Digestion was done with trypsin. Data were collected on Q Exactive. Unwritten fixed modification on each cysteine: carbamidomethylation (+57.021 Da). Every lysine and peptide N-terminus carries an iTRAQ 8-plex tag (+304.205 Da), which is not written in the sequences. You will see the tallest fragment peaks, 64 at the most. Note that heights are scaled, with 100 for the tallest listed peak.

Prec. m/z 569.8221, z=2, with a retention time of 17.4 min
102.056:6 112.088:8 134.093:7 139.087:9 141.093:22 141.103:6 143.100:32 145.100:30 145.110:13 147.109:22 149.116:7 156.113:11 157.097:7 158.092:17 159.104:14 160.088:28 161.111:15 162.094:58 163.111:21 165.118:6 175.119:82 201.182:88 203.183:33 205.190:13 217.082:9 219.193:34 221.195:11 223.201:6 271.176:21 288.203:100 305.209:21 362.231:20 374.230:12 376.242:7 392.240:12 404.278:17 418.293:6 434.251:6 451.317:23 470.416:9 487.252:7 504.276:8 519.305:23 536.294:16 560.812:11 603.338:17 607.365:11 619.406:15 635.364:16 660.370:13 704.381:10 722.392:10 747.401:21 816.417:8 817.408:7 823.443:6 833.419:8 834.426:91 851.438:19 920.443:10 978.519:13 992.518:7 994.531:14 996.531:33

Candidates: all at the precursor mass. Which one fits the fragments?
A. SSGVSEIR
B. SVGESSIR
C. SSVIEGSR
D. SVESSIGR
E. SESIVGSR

A fits best.

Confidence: secure, 99%
Peak annotations: [(102.056, "E immonium"), (112.088, "R-NH3 immonium"), (158.092, "y1-NH3"), (175.119, "y1"), (271.176, "y2-NH3"), (288.203, "y2"), (305.209, "whole tag"), (392.240, "b1"), (487.252, "y4-NH3"), (504.276, "y4"), (536.294, "b3"), (560.812, "prec-H2O++"), (603.338, "y5"), (635.364, "b4"), (660.370, "y6"), (704.381, "b5-H2O"), (722.392, "b5"), (747.401, "y7"), (823.443, "a6"), (833.419, "b6-H2O"), (851.438, "b6")]